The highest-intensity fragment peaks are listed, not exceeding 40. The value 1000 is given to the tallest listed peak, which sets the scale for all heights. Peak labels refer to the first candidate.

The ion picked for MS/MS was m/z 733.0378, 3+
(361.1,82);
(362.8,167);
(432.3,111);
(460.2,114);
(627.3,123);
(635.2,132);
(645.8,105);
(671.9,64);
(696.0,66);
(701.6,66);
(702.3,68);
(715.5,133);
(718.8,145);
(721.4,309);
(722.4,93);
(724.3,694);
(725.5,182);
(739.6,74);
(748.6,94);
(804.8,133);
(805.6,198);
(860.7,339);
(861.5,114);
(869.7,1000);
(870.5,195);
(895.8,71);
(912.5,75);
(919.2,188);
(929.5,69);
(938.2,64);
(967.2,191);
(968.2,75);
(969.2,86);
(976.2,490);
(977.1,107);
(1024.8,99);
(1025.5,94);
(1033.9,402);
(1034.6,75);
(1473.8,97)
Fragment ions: 361.1 = b3; 362.8 = y6++; 432.3 = a4; 460.2 = b4; 627.3 = y5; 635.2 = y11++; 702.3 = b6; 724.3 = y6; 725.5 = y6 isotope; 739.6 = y13-H2O++; 748.6 = y13++; 804.8 = y14++; 860.7 = y15-H2O++; 869.7 = y15++; 912.5 = b8-NH3; 919.2 = y16++; 929.5 = b8; 967.2 = y17-H2O++; 976.2 = y17++; 1024.8 = y18-H2O++; 1025.5 = b9-NH3 or y18-NH3++; 1033.9 = y18++; 1473.8 = b13
First choice: MDNVEINIISKDTPFAFSR (prob. 0.99)
Modified residues: none
Elemental formula: C97H153N25O31S
Intensity explained: 72%
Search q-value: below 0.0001
Observed mass: 2196.092 Da
Residues whose order the peaks leave open: N7-I8, I9-T13, F15-R19

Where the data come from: Species listed for the study: Bathymodiolus thermophilus and Bathymodiolus azoricus. Sample conditions: material: gill tissue. Protein cleavage by trypsin. Fragment masses are of low resolution, good to about 0.5 m/z.